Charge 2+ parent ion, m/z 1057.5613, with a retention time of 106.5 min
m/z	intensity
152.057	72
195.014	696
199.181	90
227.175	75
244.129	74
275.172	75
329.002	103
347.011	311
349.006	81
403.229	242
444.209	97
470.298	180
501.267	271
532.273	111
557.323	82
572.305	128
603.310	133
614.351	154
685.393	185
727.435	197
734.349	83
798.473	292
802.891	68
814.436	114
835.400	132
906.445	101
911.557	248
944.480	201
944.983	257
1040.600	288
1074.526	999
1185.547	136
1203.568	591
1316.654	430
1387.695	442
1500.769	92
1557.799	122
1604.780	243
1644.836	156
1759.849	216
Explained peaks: 275.172 y2, 403.229 y4, 532.273 y5, 603.310 y6, 734.349 y7, 835.400 y8, 1074.526 y11, 1203.568 y12, 1316.654 y13, 1387.695 y14, 1500.769 y15, 1557.799 y16, 1644.836 y17, 1759.849 y18, 944.480 y19²⁺, 227.175 b2, 470.298 b4, 614.351 b6, 727.435 b7, 798.473 b8, 911.557 b9, 1040.600 b10, 199.181 a2, 244.129 internal-KD, 944.983 y19²⁺ isotope
Best candidate: ILKDSGLAIEPAATMAEGAQK
Reliability: very strong, 99%
Monoisotopic mass: 2113.1089 Da
Error: -0.4 ppm
Share of listed intensity explained: 69%
Bond coverage: 15 of 20
Organism: Staphylococcus aureus
Neutral mass: 2113.108 Da
Residues the ladder does not order: P11-A13, G18-A19, Q20-K21

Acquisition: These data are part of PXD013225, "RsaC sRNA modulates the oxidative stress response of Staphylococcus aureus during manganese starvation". The sample was obtained from Staphylococcus aureus. Cytoplasmic protein extracts from cells grown 6 h, trypsin digestion, label-free spectral count nanoLC-MS/MS (TripleTOF 5600 or Q Exactive), in triplicate. Experimental condition: material: cytoplasmic proteins; method: label-free nanoLC-MS/MS. The peptides come from proteins digested with trypsin.